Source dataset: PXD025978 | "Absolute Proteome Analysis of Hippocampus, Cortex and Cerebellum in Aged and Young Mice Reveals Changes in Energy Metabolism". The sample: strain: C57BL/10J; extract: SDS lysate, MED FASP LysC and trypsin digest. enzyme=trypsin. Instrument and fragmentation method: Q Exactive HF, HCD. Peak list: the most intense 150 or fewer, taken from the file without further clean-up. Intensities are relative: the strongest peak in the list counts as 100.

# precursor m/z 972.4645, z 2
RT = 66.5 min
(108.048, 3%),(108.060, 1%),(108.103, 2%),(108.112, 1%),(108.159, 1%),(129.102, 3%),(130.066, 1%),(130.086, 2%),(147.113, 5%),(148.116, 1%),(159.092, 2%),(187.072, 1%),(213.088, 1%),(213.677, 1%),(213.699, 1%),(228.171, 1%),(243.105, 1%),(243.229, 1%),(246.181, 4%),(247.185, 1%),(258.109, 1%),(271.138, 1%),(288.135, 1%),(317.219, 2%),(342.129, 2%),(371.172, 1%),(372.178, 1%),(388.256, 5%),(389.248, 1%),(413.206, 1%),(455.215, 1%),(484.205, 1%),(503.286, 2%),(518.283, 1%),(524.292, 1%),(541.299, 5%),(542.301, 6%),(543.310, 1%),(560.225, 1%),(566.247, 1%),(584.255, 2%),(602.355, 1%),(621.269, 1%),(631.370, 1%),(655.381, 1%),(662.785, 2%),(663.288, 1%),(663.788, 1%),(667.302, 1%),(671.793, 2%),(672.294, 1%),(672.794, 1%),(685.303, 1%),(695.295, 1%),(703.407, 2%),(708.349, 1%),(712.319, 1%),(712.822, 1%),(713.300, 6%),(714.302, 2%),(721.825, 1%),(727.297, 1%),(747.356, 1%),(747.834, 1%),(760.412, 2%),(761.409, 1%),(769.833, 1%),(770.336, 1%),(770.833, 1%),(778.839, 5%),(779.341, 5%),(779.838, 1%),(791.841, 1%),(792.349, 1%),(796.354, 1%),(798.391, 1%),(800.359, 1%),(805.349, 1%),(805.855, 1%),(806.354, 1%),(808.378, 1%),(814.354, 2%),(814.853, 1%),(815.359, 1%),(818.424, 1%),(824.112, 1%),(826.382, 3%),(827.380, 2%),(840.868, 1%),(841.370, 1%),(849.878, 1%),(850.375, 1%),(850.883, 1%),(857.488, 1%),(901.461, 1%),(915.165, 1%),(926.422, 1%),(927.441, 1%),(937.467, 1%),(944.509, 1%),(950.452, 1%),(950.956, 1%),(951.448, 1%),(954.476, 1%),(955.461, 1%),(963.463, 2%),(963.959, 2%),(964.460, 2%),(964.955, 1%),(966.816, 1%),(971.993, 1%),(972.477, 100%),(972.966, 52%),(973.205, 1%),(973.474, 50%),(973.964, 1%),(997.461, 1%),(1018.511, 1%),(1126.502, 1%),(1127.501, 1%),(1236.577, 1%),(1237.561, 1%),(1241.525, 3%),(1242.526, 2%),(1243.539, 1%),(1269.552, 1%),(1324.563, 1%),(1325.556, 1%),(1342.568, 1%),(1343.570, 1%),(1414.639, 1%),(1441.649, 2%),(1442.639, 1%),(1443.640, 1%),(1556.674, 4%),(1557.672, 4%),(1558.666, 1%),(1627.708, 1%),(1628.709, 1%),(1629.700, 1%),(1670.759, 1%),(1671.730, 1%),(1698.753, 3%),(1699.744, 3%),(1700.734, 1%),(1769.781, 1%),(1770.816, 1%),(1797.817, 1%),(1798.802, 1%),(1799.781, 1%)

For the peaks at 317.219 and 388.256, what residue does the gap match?
The spacing comes out at 71.037. That corresponds to alanine (A), residue mass 71.037.

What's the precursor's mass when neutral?
Using (m/z − 1.00728) × 2, the mass is 1942.914 Da.

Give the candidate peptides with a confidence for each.
WTTYRSMAEDTVDAAVK
P(correct): 99%

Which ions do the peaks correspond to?
147.113	y1 +K
246.181	y2 +V
317.219	y3 +A
388.256	y4 +A
503.286	y5 +D
602.355	y6 +V
703.407	y7 +T
818.424	y8 +D
1018.511	y10 +AE
1236.577	y12 +SM
288.135	b2 +WT
708.349	b5 +TYR
926.422	b7 +SM
997.461	b8 +A
1126.502	b9 +E
1241.525	b10 +D
621.269	b10²⁺
1342.568	b11 +T
671.793	b11²⁺
1441.649	b12 +V
1556.674	b13 +D
778.839	b13²⁺
1627.708	b14 +A
814.354	b14²⁺
1698.753	b15 +A
849.878	b15²⁺
1797.817	b16 +V
129.102	y1-H2O
130.086	y1-NH3
228.171	y2-H2O
371.172	b3-H2O
1324.563	b11-H2O
1325.556	b11-NH3
662.785	b11-H2O²⁺
712.319	b12-H2O²⁺
769.833	b13-H2O²⁺
770.336	b13-NH3²⁺
805.349	b14-H2O²⁺
840.868	b15-H2O²⁺
1670.759	a15
963.463	precursor-H2O²⁺
187.072	internal-DA
258.109	internal-DAA
159.092	W immonium
148.116	y1 M+1
247.185	y2 M+1
663.288	b11-H2O²⁺ M+1
663.788	b11-H2O²⁺ M+2
672.294	b11²⁺ M+1
672.794	b11²⁺ M+2
712.822	b12-H2O²⁺ M+1
770.833	b13-NH3²⁺ M+1
779.341	b13²⁺ M+1
779.838	b13²⁺ M+2
805.855	b14-H2O²⁺ M+1
806.354	b14-H2O²⁺ M+2
814.853	b14²⁺ M+1
815.359	b14²⁺ M+2
841.370	b15-H2O²⁺ M+1
850.375	b15²⁺ M+1
850.883	b15²⁺ M+2
963.959	precursor-H2O²⁺ M+1
964.460	precursor-H2O²⁺ M+2
964.955	precursor-H2O²⁺ M+3
1127.501	b9 M+1
1242.526	b10 M+1
1243.539	b10 M+2
1343.570	b11 M+1
1557.672	b13 M+1
1558.666	b13 M+2
1628.709	b14 M+1
1629.700	b14 M+2
1699.744	b15 M+1
1700.734	b15 M+2

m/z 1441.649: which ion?
m/z 1441.649 is due to b12, that is, the first 12 residues (WTTYRSMAEDTV), charge 1+.

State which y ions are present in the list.
y1, y2, y3, y4, y5, y6, y7, y8, y10 and y12.

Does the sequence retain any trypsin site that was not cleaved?
1 missed: after R5.